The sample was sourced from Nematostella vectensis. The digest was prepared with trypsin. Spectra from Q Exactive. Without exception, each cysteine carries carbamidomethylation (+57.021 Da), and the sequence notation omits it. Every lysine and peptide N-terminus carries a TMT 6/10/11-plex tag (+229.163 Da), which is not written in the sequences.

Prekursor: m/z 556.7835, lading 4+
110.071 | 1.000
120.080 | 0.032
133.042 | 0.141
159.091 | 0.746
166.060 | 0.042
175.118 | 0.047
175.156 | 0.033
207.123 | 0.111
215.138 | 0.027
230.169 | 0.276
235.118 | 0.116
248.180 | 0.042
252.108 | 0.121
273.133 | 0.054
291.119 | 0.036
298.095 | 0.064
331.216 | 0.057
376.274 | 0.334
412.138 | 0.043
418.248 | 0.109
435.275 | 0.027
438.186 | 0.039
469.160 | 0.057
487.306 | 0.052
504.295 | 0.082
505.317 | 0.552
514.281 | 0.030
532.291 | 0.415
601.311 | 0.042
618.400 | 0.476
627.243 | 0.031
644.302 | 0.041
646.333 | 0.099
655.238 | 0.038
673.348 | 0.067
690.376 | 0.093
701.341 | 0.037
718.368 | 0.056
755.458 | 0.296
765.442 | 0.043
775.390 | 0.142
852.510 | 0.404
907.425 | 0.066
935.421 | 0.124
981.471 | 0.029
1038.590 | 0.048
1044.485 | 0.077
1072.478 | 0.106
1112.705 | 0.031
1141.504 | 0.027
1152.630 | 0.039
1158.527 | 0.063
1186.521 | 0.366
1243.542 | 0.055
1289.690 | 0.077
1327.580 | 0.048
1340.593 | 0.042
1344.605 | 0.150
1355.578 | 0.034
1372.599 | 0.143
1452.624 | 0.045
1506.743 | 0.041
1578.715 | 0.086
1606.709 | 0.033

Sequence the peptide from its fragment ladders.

The neutral mass calculated from the precursor m/z 556.7835 and charge 4+ is 2223.105 Da.

y ions, from the C-terminus, starting at water plus a proton (19.018):
y1 376.274: +357.256 = K(+229.16)
y2 505.317: +129.043 = E
y3 618.400: +113.083 = L/I
y4 755.458: +137.058 = H
y5 852.510: +97.052 = P
y6 1038.590: +186.080 = W
y7 1152.630: +114.040 = N
y8 1289.690: +137.060 = H
y10 1506.743: +217.053 = maybe C(+57.02) + G; order not shown
From the last y ion up to MH+: 717.37 = an unresolved gap

b ions in order from the N-terminus, measured from a proton (1.007):
b1 331.216: +330.209 = T with the terminal +229.16
b2 418.248: +87.032 = S
b3 532.291: +114.043 = N
b4 718.368: +186.077 = W
b5 775.390: +57.022 = G
b6 935.421: +160.031 = C(+57.02)
b7 1072.478: +137.057 = H
b8 1186.521: +114.043 = N
b9 1372.599: +186.078 = W
b11 1606.709: +234.110 = maybe A + Y, or F + S, or H + P; order not shown
Spacing between the final b ion and MH+ minus water: 599.39 = an unresolved gap

The peptide assignment is TSNWGCHNWPHLEK, for which the calculated mass is 2223.105 Da. The steps do not tell L from I, so the letters chosen there are not shown by the ladders.

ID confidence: firm, 99%
What each peak is:
110.07 → imm. H
159.09 → imm. W
505.32 → y2
618.40 → y3
532.29 → b3
852.51 → y5
1186.52 → b8
376.27 → y1
755.46 → y4
230.17 → tag ion
1344.61 → a9
1372.60 → b9
775.39 → b5
133.04 → imm. C(cam)
935.42 → b6
252.11 → internal HN
235.12 → internal PH
207.12 → internal PH-CO
418.25 → b2
1072.48 → b7
690.38 → a4
1578.72 → a11
504.30 → a3
1289.69 → y8
1044.49 → a7
907.43 → a6
298.10 → internal CH
1158.53 → a8
469.16 → internal GCHN
331.22 → b1
718.37 → b4
487.31 → y2-H2O
1038.59 → y6
1452.62 → b10-NH3
412.14 → internal CHN
1506.74 → y10
1152.63 → y7
438.19 → internal HNW
701.34 → b4-NH3
1355.58 → b9-NH3
1606.71 → b11
514.28 → b3-H2O